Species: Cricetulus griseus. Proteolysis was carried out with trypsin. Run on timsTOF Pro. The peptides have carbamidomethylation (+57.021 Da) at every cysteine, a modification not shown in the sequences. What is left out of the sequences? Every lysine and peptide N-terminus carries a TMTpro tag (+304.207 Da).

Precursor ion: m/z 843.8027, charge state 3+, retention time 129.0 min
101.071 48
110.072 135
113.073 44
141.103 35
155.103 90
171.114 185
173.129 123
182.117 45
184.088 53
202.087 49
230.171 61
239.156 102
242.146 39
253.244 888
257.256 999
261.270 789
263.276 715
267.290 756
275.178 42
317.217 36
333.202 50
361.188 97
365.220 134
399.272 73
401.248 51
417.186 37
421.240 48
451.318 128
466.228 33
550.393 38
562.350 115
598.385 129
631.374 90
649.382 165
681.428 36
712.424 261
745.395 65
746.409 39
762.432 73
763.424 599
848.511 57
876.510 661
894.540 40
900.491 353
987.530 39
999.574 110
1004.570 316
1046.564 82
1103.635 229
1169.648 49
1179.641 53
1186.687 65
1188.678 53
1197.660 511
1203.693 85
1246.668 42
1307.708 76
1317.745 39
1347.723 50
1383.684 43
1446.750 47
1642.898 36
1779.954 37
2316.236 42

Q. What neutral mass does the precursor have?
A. With 1.00728 as the proton mass, (m/z − 1.00728) × 3 = 2528.386 Da.

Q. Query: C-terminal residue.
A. That is lysine (K).

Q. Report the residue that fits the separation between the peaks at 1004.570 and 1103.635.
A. The separation is 99.065, consistent with valine (V) at residue mass 99.068.

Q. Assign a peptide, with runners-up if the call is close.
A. GSLSNLQVTQPTVGMNFK
How sure: 99%

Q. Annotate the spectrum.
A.
y1: 451.32
y2: 598.39
y3: 712.42
y5: 900.49
y8: 1197.66
b3: 562.35
b4: 649.38
b5: 763.42
b6: 876.51
b7: 1004.57
b8: 1103.64
y8-H2O: 1179.64
y9-H2O: 1307.71
b4-H2O: 631.37
a6: 848.51
immonium Q: 101.07

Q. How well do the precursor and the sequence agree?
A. The computed m/z is 843.8045; the error is therefore -2.2 ppm.

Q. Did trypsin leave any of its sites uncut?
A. No, none.